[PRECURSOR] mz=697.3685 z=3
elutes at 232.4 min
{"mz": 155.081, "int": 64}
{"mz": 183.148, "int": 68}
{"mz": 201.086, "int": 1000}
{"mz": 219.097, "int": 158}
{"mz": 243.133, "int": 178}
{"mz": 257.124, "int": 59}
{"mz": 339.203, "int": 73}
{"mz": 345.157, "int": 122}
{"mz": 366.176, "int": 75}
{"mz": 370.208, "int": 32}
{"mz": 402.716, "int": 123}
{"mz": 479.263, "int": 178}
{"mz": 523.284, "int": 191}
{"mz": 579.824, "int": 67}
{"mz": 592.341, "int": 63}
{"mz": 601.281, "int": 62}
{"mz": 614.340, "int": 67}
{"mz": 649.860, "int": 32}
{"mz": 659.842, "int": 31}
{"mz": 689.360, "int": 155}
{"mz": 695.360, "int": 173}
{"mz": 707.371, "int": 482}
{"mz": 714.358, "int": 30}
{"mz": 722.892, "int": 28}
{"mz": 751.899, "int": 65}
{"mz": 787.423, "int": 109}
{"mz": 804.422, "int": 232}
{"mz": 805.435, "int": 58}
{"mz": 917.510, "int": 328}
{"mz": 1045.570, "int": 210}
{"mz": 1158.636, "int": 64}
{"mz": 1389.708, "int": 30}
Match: EVHILDPIQLC[+57.0215]ALAGGAIEA - near certain
Calculated mass: 2089.0878 Da | Precursor mass error: -2.0 ppm | Intensity explained: 90% | Bond coverage: 13 of 19 | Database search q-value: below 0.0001 | Species: Pseudomonas putida | Stretches of unproven order: E1-H3, G15-I18, E19-A20
Peak annotations:
201.086 → y2-H2O
219.097 → y2
243.133 → internal IE
257.124 → internal AGGA
339.203 → internal PIQ
345.157 → internal LC[+57.0215]A
366.176 → b3
402.716 → b7 2+
479.263 → b4
523.284 → b9 2+
579.824 → b10 2+
592.341 → b5
659.842 → b11 2+
689.360 → b6-H2O
695.360 → b12 2+
707.371 → b6
751.899 → b13 2+
787.423 → b14 2+
804.422 → b7
917.510 → b8
1045.570 → b9
1158.636 → b10
1389.708 → b12

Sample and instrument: Sample source (organism): Pseudomonas putida KT2440. Recorded for this sample: strain: PaW85 (KT2440 isogenic); material: whole cells; genotype: rluA deletion; medium: M9 glucose + casamino acids; time: mid-log phase. Proteins were digested with trypsin. Which instrument? LTQ Orbitrap XL.